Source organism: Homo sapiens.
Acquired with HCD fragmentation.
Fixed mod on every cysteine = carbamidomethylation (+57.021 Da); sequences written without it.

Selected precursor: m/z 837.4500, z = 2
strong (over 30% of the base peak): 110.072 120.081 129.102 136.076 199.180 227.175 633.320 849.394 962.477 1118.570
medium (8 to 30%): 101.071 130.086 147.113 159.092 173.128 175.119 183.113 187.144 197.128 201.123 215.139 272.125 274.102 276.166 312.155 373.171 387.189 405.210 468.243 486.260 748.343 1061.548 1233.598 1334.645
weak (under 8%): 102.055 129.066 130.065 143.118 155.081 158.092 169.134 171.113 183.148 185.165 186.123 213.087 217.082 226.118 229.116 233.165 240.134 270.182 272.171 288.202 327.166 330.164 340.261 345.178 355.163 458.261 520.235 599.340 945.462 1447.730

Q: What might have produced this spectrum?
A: LIITDGVITDLDETR
ID confidence: 0.99

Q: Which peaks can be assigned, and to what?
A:
imm(E) 102.06
y1-NH3 158.09
y1 175.12
internal IT-CO 187.14
internal IT-H2O 197.13
a2 199.18
internal IT 215.14
internal TD 217.08
b2 227.18
internal GVI 270.18
internal DGV 272.13
internal TDG 274.10
y2 276.17
internal ITD-H2O 312.16
internal ITD 330.16
b3 340.26
internal TDGV 373.17
internal ITDG 387.19
y3 405.21
y4 520.24
y5 633.32
y6 748.34
y7 849.39
y8-NH3 945.46
y8 962.48
y9 1061.55
y10 1118.57
y11 1233.60
y12 1334.65
y13 1447.73